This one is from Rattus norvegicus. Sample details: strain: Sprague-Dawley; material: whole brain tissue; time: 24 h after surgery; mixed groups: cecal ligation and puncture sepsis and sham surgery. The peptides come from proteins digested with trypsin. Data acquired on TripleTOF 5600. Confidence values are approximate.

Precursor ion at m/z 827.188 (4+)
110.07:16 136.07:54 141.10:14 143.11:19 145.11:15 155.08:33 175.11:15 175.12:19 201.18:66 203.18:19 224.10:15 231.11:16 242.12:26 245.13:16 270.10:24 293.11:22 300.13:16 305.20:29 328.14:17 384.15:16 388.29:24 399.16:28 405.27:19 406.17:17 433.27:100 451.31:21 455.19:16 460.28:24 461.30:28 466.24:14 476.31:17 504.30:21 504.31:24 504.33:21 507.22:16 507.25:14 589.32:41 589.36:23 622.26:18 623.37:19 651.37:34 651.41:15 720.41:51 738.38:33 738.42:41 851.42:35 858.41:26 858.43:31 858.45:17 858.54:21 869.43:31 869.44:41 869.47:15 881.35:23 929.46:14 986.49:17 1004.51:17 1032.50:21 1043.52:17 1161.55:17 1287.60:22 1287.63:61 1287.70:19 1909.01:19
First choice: [+304.2054]-QAFSMYEPGSALK[+304.2054]PFGGAPGDELATR
Estimated confidence: 99%
PTMs: an iTRAQ 8-plex tag on the N-terminus and an iTRAQ 8-plex tag on K13 | Molecular formula: C134[13C]14H229N37[15N]2O44S | Share of listed intensity explained: 45% | Bonds covered: 14 of 25 | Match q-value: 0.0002 | Protein: ARF GTPase-activating protein GIT1 (Git1, Q9Z272) | Species: Rattus norvegicus
Fragment ions: {"immonium Y": 136.07, "a1": 405.27, "b1": 433.27, "y4": 460.28, "a2": 476.31, "b2": 504.31, "y5": 589.32, "a3": 623.37, "b3": 651.37, "b4-18": 720.41, "b4": 738.42, "b5-18": 851.42, "y8": 858.43, "int. PGSALK[+304.2054]": 858.54, "b5": 869.44, "y9": 929.46, "y10": 986.49, "a6": 1004.51, "b6": 1032.50, "y11": 1043.52, "b7": 1161.55, "y13": 1287.63}